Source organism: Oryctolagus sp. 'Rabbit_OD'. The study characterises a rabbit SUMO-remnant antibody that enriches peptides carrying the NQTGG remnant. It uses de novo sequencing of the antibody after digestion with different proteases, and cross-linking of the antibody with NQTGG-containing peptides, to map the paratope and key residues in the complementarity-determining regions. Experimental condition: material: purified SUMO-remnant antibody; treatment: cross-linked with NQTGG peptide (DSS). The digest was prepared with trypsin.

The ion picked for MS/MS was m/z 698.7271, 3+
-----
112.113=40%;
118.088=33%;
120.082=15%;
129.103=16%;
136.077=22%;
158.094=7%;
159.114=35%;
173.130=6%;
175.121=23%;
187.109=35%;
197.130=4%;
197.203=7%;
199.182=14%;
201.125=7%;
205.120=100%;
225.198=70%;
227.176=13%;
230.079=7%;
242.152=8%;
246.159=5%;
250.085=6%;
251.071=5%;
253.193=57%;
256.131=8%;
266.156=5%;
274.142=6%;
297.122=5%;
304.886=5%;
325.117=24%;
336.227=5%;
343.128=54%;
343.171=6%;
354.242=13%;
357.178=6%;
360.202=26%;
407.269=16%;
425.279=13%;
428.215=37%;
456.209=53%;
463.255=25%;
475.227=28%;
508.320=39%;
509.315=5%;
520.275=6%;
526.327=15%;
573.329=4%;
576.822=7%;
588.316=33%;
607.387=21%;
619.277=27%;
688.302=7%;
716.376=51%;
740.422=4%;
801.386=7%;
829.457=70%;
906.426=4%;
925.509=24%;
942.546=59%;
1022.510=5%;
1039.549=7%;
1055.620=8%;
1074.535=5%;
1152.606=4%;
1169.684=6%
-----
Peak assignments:
* 175.121 = y1 +R
* 246.159 = y2 +A
* 360.202 = y3 +N
* 475.227 = y4 +D
* 588.316 = y5 +I
* 716.376 = y6 +Q
* 829.457 = y7 +L
* 942.546 = y8 +L
* 1055.620 = y9 +I
* 1169.684 = y10 +N
* 253.193 = b2 +(+26.02)-IL
* 354.242 = b3 +T
* 425.279 = b4 +A
* 526.327 = b5 +T
* 740.422 = b7 +VD
* 925.509 = b9 +NA
* 1039.549 = b10 +N
* 158.094 = y1-NH3
* 343.171 = y3-NH3
* 463.255 = y8-NH3++
* 576.822 = y10-NH3++
* 336.227 = b3-H2O
* 407.269 = b4-H2O
* 508.320 = b5-H2O
* 607.387 = b6-H2O
* 1022.510 = b10-NH3
* 112.113 = a1
* 225.198 = a2
* 173.130 = TV-CO internal
* 199.182 = IL-CO internal
* 201.125 = TV internal
* 227.176 = IL internal
* 230.079 = DN internal
* 242.152 = LQ internal
* 256.131 = TAT-H2O internal
* 274.142 = TAT internal
* 357.178 = QID internal
Possible sequences:
  (+26.02)-ILTATVDNANILLQIDNAR	fair
Observed mass: 2093.159 Da